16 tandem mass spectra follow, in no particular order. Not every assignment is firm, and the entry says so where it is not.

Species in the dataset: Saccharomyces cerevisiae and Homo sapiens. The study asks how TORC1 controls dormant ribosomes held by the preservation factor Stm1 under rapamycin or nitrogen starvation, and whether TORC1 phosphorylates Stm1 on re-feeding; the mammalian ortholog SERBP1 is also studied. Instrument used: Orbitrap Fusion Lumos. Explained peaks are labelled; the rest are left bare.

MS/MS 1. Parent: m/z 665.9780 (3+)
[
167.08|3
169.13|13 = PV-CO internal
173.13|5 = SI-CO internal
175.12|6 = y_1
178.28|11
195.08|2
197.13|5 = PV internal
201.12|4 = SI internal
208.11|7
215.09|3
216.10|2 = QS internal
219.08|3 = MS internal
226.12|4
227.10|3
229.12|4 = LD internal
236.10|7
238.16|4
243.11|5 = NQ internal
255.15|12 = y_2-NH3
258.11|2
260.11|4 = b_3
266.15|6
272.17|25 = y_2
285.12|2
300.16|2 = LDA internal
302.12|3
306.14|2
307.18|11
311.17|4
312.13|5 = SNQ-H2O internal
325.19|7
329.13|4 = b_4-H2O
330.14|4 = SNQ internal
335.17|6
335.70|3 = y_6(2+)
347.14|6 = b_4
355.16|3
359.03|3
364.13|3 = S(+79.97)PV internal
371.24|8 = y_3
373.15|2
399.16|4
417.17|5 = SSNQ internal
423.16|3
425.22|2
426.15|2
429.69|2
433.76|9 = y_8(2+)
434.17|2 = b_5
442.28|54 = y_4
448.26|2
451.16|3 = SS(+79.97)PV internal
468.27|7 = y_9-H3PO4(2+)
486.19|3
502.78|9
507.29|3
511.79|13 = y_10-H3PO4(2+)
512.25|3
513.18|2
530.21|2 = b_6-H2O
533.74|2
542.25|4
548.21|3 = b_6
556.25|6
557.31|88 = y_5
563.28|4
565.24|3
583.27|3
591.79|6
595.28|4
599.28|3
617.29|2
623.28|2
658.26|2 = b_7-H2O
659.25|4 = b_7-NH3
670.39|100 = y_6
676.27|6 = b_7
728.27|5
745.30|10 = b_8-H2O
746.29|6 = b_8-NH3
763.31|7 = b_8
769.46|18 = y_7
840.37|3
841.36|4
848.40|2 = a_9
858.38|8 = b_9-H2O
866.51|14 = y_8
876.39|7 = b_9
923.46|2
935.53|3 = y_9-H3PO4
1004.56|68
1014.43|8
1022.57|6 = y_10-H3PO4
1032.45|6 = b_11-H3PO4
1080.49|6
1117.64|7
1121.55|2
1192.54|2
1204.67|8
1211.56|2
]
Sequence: AGMSSNQSISS(+79.97)PVLDAVPR (0.95)
Error: -0.5 ppm; Residues whose order the peaks leave open: A1-M3, S10-S11

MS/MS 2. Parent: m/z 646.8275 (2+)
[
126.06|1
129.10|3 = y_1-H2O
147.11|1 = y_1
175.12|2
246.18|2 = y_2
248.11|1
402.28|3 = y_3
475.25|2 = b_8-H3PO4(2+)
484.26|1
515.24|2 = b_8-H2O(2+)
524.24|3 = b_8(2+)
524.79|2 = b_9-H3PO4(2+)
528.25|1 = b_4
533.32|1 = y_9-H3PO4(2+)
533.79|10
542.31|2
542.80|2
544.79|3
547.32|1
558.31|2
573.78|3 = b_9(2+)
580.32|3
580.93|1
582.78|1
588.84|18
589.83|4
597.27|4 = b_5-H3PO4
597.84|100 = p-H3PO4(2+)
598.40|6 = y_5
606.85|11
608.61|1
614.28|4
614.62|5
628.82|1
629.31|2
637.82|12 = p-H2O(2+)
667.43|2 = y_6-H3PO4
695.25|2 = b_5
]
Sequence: ENQRS(+79.97)PVRVK (0.99)
Error: +0.5 ppm; Residues whose order the peaks leave open: E1-R4, P6-V7

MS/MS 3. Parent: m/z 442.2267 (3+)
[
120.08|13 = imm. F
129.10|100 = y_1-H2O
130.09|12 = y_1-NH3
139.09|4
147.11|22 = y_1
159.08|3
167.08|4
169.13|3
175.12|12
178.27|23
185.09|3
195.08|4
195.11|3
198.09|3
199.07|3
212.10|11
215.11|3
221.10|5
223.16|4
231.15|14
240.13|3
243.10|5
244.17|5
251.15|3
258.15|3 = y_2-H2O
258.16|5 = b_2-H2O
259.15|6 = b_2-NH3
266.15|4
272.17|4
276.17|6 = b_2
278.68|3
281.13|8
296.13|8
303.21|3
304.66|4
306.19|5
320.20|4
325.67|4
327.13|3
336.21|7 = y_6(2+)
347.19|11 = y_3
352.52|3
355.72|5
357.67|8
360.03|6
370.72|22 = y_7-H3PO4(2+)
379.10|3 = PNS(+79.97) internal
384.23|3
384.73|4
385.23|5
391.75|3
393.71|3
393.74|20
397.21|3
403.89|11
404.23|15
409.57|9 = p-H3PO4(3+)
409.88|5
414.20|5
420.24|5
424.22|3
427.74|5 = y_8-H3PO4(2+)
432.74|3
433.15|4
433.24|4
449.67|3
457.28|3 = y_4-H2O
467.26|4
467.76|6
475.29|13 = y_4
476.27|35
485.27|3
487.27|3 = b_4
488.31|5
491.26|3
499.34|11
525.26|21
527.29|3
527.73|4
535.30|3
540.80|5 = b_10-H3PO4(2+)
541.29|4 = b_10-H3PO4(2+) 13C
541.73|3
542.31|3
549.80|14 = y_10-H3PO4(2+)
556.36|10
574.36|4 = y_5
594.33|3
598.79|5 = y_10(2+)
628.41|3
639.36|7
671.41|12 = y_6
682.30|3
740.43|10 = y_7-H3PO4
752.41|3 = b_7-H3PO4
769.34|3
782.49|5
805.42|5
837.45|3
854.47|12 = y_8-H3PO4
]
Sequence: KFPNS(+79.97)PVKAEK (0.99)
Error: -0.4 ppm; Residues whose order the peaks leave open: P3-N4, A9-E10

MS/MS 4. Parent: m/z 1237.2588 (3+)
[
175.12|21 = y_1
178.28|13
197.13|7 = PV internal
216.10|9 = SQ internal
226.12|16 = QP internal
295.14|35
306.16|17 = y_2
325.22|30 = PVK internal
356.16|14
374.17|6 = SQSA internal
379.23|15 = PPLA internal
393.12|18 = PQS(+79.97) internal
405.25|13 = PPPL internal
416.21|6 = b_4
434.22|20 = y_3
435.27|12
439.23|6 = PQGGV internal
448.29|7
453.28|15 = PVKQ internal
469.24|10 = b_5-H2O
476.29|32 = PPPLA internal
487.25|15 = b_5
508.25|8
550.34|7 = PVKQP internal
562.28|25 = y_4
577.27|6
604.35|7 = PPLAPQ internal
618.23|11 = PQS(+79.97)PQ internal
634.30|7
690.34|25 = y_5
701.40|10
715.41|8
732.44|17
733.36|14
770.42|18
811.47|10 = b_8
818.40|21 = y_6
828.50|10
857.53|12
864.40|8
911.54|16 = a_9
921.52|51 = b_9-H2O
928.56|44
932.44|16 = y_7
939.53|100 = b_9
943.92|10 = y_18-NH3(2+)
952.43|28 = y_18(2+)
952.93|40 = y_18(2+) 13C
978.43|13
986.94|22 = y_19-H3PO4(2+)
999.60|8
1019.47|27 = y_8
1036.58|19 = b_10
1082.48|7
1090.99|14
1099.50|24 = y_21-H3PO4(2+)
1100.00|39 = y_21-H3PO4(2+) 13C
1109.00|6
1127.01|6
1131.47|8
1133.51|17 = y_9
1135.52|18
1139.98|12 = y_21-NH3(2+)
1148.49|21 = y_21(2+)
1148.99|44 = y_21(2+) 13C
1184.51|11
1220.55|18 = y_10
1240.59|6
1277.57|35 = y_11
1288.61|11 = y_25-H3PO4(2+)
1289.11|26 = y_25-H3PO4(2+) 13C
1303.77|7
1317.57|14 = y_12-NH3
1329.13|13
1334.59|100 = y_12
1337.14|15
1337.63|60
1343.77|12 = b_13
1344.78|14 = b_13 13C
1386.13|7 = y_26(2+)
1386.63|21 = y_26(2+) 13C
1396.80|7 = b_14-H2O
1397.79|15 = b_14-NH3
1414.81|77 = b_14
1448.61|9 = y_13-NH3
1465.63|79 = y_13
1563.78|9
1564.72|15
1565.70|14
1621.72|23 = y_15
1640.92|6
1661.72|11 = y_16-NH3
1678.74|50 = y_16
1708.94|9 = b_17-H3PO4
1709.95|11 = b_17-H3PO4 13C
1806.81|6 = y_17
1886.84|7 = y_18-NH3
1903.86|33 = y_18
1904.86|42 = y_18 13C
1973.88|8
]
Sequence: ISQSAPVKQPPPLAPQS(+79.97)PQGGVMGGSNSNQQQQMR (0.99)
Error: +1.2 ppm; Residues whose order the peaks leave open: I1-S4, P6-K8, P11-L13, P15-S17, G21-V22

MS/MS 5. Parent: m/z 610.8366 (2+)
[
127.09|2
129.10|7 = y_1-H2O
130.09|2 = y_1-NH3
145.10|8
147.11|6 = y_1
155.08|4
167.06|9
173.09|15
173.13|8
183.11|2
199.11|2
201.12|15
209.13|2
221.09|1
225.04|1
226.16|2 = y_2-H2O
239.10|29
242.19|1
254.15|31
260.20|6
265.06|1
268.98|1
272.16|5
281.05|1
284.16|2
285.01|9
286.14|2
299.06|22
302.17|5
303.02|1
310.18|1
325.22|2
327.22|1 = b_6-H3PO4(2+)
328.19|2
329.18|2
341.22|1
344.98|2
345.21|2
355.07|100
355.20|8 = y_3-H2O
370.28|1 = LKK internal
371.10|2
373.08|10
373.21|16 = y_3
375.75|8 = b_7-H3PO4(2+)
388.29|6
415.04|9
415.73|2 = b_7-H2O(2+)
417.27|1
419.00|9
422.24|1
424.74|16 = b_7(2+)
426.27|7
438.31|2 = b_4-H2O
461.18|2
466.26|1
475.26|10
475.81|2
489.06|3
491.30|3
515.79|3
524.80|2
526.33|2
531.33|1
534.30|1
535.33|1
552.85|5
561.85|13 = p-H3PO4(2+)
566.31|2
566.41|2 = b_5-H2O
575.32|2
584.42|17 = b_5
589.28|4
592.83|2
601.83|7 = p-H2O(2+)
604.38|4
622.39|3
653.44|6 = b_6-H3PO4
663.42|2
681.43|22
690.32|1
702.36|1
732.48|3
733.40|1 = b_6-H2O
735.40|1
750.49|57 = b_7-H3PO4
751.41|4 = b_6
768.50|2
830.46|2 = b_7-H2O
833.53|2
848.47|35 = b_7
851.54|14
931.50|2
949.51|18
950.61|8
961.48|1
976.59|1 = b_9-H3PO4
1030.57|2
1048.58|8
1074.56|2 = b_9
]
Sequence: TILKKS(+79.97)PEPK (0.50) or T(+79.97)ILKKSPEPK (0.35)

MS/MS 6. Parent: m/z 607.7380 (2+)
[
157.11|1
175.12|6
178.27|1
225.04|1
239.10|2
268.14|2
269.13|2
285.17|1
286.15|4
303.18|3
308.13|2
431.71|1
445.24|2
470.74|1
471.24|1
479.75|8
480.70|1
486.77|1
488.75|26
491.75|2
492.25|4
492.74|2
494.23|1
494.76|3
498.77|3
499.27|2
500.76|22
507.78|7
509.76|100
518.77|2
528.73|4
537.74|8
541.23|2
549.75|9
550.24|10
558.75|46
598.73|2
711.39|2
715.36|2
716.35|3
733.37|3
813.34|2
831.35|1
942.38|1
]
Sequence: not identified

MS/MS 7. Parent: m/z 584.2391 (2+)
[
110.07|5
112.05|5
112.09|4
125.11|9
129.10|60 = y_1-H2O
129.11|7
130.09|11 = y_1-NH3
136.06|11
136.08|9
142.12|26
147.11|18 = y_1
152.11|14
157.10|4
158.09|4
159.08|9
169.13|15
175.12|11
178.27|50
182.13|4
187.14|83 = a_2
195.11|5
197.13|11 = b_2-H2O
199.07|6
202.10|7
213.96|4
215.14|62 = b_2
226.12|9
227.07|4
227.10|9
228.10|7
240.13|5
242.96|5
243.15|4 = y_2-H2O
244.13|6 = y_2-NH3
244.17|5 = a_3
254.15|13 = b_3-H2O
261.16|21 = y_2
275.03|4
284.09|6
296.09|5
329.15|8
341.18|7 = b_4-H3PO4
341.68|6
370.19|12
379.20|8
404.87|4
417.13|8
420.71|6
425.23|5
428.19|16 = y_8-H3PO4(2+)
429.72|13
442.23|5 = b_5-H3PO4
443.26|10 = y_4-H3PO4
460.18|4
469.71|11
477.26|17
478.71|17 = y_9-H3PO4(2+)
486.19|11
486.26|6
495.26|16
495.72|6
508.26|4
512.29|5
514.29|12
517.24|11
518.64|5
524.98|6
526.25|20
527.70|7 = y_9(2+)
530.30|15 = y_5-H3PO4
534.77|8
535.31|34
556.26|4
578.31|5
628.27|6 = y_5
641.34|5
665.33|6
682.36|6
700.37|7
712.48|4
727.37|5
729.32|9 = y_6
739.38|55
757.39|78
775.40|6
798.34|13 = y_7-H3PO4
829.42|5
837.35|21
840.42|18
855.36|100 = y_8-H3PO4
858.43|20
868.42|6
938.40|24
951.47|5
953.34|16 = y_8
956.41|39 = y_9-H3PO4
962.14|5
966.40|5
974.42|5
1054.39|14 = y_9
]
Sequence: LTGS(+79.97)TSS(+79.97)LNK (0.75) or LTGS(+79.97)TS(+79.97)SLNK (0.20)

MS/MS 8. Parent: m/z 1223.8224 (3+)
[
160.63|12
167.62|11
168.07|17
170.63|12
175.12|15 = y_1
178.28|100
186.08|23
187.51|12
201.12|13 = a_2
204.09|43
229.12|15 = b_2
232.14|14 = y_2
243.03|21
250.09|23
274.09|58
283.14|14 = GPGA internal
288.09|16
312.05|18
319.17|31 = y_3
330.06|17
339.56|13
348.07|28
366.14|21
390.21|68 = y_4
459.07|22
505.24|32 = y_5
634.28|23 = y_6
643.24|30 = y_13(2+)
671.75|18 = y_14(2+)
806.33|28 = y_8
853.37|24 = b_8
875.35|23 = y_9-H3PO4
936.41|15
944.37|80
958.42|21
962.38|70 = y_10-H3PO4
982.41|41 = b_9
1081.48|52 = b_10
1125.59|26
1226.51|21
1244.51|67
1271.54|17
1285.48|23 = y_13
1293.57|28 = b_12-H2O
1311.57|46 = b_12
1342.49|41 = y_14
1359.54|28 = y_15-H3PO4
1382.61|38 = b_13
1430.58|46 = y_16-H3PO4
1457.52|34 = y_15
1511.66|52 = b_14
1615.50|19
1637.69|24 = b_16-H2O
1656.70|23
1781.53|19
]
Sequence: VEEAEGHTEVTEAEGSQGTAEADGPGASS(+79.97)GDEDASGR (0.90) or VEEAEGHTEVTEAEGSQGTAEADGPGAS(+79.97)SGDEDASGR (0.05)
Error: -1.5 ppm; Residues whose order the peaks leave open: V1-E2, E3-T8, T11-E12, G15-A22, P25-S29, G30-D31

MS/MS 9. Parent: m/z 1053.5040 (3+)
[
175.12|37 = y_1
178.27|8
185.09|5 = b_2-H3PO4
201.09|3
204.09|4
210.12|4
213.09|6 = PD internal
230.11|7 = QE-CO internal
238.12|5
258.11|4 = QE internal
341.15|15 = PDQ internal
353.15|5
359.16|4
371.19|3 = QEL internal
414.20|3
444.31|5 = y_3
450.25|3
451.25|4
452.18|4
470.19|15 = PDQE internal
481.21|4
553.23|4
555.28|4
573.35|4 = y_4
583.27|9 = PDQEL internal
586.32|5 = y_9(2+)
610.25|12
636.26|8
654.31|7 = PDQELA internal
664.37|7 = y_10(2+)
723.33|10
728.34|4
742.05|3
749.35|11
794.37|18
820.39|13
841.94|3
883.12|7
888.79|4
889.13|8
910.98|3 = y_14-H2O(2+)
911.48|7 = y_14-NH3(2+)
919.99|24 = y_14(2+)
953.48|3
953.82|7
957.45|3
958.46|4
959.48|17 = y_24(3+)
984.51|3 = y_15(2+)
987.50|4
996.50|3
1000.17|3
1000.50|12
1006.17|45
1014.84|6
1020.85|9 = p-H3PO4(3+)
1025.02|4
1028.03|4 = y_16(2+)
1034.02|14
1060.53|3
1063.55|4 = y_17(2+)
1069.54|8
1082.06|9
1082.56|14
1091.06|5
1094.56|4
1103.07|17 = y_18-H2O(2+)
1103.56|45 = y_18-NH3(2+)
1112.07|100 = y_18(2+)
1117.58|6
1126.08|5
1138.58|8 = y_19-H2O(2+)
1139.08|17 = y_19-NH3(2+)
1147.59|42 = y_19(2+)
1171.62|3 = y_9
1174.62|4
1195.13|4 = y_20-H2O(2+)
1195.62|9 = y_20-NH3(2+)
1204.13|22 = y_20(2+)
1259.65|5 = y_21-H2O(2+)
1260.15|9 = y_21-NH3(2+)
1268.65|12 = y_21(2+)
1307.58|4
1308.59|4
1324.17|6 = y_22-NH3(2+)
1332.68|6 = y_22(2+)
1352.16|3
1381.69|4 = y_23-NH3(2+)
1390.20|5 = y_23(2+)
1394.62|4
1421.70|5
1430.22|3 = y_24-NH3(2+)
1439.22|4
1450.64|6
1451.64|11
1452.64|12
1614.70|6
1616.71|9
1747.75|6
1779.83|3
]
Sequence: TT(+79.97)PDQELAPASEPVWERPWSVEEIRR (0.65) or T(+79.97)TPDQELAPASEPVWERPWSVEEIRR (0.30)

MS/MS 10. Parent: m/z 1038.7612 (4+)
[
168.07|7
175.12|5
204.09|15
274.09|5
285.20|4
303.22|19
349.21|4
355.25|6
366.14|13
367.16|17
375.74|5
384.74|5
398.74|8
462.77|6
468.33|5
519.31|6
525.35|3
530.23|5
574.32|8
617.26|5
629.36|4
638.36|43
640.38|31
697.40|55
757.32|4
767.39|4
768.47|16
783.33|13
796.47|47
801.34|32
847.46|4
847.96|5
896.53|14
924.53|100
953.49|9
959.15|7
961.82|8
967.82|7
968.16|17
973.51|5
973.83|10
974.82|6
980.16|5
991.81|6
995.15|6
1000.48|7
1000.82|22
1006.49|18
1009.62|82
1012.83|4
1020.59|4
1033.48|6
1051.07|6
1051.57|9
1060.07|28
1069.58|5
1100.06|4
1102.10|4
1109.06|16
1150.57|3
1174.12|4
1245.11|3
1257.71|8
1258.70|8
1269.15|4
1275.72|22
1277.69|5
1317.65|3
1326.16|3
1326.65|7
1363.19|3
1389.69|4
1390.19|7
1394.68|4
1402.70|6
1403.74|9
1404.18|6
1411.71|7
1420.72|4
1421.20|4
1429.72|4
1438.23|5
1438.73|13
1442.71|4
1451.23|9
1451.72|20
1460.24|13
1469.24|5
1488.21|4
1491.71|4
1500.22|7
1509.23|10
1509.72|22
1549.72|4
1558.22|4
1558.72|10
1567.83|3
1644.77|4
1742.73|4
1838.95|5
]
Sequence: unidentified

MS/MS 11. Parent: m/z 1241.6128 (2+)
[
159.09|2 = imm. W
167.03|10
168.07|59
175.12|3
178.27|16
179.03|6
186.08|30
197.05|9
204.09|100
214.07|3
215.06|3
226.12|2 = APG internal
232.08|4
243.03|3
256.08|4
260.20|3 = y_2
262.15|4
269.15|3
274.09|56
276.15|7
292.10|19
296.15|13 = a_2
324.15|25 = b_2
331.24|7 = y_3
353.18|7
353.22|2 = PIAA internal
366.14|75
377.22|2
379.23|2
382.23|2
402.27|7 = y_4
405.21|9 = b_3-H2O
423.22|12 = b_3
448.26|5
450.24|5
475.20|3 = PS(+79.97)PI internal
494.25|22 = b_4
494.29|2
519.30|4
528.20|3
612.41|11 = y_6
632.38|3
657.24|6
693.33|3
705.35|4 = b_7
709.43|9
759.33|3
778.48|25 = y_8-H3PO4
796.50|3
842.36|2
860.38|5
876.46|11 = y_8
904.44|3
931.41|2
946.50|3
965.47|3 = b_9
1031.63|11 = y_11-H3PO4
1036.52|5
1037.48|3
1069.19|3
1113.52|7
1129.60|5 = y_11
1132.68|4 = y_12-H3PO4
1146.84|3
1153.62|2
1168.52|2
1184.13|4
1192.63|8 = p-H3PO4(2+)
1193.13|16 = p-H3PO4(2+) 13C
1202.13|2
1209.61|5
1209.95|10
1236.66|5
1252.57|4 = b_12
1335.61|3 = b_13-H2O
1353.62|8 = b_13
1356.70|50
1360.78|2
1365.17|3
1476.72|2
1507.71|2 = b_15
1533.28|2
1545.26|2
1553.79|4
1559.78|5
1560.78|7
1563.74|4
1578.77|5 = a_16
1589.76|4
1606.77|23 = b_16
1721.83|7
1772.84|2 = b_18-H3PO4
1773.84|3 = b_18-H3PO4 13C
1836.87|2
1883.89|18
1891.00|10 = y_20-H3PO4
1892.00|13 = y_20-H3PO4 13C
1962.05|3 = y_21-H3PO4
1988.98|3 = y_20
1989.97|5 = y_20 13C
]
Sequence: HWVAPGGPYSAETPGVPS(+79.97)PIAALK (0.99)
Error: +0.7 ppm; Residues whose order the peaks leave open: H1-W2, P5-G7, P8-Y9, S10-E12, P14-G15, P17-S18, P19-I20, L23-K24

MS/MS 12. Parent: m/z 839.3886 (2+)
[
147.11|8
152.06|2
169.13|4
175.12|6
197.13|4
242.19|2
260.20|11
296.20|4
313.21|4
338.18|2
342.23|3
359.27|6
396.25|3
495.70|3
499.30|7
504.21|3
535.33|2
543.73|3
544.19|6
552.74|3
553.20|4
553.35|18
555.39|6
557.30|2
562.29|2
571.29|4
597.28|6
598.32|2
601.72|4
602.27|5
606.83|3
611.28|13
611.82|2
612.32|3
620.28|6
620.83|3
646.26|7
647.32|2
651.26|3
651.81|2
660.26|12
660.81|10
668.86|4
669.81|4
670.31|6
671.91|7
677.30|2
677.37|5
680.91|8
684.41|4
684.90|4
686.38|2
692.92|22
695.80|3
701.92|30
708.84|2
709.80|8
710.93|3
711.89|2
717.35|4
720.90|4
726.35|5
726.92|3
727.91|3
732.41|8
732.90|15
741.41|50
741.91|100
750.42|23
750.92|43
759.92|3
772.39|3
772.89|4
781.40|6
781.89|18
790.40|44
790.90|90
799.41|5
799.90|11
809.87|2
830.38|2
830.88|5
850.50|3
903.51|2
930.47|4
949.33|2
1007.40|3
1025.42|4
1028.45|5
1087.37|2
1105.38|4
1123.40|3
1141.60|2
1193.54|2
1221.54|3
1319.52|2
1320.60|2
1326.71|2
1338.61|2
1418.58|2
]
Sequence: not identified

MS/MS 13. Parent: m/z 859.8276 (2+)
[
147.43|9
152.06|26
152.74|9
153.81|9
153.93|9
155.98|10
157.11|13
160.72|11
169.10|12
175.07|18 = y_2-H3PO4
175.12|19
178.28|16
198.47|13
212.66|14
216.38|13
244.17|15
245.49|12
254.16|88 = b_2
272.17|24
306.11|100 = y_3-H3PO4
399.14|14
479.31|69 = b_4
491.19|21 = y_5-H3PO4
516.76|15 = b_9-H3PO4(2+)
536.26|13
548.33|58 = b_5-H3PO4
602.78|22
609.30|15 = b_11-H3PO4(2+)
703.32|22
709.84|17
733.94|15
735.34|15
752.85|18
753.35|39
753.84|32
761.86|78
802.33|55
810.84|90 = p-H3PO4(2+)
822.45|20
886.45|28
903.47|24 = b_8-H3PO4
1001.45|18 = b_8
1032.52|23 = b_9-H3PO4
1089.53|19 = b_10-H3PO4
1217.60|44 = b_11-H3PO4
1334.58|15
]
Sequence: RPPKS(+79.97)PEEEGQMS(+79.97)S (0.85) or RPPKS(+79.97)PEEEGQMSS(+79.97) (0.10)
Error: -0.8 ppm; Residues whose order the peaks leave open: R1-P2, P3-K4, S5-E8, E9-S14

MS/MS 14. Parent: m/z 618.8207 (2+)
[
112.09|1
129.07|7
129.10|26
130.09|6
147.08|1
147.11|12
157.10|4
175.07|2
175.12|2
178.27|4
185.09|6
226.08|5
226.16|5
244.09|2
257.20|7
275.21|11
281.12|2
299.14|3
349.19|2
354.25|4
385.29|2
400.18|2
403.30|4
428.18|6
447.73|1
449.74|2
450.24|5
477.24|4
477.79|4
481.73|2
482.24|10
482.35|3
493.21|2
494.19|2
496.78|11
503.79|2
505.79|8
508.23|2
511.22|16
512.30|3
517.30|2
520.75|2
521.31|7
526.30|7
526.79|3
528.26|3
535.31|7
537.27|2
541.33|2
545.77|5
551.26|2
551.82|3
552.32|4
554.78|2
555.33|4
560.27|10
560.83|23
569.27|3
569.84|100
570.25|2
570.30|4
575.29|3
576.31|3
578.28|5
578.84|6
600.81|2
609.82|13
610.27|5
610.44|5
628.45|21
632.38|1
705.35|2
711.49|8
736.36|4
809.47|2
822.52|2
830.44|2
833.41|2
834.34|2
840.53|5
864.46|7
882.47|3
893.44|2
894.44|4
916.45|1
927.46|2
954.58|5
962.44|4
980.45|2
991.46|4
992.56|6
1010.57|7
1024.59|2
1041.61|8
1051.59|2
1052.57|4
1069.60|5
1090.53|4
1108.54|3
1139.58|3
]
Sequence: unidentified

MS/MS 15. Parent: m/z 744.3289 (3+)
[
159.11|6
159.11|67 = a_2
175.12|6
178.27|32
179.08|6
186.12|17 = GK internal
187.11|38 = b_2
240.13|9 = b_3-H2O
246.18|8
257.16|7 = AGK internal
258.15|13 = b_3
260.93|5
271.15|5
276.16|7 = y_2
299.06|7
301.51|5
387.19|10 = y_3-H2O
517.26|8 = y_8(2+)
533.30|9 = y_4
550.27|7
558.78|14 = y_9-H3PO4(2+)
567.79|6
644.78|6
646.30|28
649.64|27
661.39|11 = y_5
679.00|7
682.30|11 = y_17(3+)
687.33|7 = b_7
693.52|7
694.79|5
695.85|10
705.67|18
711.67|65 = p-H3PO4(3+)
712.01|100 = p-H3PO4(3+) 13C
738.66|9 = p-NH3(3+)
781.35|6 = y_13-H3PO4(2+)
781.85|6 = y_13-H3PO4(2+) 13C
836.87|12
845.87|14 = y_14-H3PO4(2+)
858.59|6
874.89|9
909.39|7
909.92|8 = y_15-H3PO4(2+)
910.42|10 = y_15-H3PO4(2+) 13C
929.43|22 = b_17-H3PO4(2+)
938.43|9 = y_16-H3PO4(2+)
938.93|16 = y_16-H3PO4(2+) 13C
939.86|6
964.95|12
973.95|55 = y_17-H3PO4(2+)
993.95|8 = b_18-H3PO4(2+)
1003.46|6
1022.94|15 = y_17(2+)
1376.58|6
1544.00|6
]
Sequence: SVAGKEDNTDT(+79.97)DQEKKEEK (0.65) or SVAGKEDNT(+79.97)DTDQEKKEEK (0.35)

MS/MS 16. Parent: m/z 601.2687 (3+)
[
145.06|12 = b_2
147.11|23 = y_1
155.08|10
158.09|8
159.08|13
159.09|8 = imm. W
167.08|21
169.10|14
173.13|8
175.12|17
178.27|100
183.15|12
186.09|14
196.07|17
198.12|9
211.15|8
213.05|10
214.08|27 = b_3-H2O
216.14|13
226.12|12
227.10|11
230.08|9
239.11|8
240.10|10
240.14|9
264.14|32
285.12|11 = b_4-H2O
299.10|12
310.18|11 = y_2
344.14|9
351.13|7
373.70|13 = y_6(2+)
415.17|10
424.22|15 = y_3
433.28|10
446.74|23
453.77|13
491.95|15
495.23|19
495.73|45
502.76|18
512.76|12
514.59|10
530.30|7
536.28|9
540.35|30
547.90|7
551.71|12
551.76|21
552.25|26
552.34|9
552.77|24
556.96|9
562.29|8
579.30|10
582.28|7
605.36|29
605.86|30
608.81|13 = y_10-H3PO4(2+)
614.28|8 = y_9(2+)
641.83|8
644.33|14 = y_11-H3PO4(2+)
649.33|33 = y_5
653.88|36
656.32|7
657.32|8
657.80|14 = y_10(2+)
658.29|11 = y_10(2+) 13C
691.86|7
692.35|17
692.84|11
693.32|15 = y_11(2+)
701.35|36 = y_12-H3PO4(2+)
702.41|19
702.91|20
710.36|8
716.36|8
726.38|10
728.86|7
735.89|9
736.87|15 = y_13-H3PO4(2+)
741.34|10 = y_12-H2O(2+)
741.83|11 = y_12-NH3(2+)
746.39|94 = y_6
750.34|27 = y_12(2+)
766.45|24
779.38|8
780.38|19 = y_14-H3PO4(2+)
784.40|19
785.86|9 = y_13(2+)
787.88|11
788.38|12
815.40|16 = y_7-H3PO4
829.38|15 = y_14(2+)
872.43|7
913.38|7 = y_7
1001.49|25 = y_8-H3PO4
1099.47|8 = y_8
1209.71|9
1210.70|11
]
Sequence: GSSANASKWS(+79.97)PPQNYK (0.99)
Error: +0.6 ppm; Residues whose order the peaks leave open: G1-S2, P12-Q13